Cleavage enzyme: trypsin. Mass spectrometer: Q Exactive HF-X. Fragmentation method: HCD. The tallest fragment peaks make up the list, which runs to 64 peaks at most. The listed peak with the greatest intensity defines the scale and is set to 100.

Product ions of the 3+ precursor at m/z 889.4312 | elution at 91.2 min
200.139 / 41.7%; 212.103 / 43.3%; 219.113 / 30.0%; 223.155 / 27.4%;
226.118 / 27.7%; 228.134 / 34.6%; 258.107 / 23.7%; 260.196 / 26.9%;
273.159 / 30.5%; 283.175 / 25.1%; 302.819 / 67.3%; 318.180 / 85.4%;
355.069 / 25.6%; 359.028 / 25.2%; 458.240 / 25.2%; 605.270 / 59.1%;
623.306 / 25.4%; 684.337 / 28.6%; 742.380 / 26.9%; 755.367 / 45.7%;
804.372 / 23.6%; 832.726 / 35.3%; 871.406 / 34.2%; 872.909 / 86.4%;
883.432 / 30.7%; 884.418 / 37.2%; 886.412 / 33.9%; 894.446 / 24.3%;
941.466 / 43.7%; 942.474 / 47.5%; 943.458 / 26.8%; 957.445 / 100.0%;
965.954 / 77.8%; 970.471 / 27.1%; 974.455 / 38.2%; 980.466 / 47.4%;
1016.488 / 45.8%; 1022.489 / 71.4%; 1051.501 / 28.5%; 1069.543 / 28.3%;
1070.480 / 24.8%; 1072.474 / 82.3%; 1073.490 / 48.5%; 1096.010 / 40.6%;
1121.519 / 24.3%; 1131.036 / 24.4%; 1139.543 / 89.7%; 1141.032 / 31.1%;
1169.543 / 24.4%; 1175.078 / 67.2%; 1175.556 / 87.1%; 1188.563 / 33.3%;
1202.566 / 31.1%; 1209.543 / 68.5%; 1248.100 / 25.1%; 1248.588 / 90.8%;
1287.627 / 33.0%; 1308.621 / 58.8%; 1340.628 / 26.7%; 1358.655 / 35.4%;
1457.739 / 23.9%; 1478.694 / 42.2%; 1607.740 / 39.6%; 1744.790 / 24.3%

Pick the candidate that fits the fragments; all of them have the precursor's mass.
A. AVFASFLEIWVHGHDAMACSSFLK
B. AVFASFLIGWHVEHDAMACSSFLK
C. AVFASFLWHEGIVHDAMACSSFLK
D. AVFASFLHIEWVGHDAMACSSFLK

C
b and y ions matched: 16 for A, 16 for B, 24 for C and 16 for D.

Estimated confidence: 0.99
Identified fragments:
ion	m/z
y2	260.196
y6	684.337
y7	755.367
y8	886.412
y9	957.445
y10	1072.474
y11	1209.543
y11^2	605.270
y12	1308.621
y14	1478.694
y15	1607.740
y15^2	804.372
y16	1744.790
y16^2	872.909
y17^2	965.954
y18^2	1022.489
y19^2	1096.010
y20^2	1139.543
y21^2	1175.078
y22^2	1248.588
y22^3	832.726
b3	318.180
b10	1188.563
b11^2	623.306
b13	1457.739
y20-NH3^2	1131.036
b5-H2O	458.240
b21-H2O^2	1121.519
prec-H2O^3	883.432
int(FA)	219.113